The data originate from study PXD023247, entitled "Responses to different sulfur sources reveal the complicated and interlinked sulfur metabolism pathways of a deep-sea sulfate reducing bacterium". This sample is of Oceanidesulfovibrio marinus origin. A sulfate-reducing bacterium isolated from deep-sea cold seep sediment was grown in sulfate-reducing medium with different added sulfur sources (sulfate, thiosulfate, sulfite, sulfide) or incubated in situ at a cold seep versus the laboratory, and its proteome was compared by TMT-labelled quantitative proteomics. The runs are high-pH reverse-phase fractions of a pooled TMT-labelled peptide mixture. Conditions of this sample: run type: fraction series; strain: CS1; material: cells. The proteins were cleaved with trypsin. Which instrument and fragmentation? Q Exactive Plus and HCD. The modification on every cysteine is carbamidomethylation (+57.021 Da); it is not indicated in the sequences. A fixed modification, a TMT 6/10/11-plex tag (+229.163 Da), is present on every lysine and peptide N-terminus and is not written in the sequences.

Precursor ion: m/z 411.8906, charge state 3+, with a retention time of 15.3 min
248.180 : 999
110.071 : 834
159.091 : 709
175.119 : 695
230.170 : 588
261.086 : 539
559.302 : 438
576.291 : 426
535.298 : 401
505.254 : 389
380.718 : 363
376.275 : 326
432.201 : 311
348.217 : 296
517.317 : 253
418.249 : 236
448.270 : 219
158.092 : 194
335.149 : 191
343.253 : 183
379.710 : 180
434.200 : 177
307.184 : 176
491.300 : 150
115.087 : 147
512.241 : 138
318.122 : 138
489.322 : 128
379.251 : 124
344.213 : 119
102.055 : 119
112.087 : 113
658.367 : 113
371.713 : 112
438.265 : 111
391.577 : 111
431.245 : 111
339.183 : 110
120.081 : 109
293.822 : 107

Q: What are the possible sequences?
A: NSQVAGLCR [very strong, 99%]

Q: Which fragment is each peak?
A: y1 at 175.119; cleaved tag at 230.170; b3 at 559.302; y5 at 576.291; y4 at 505.254; y1-NH3 at 158.092; y2 at 335.149; y2-NH3 at 318.122; b1 at 344.213; immonium R-NH3 at 112.087; b4 at 658.367; b2 at 431.245

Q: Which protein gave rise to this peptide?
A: 2-isopropylmalate synthase (leuA, A0A6P1ZK87), residues 67 to 75.

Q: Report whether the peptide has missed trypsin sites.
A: The peptide contains none.

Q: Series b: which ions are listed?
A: b1, b2, b3 and b4.

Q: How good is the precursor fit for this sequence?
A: Error +0.1 ppm vs. calculated m/z 411.8906.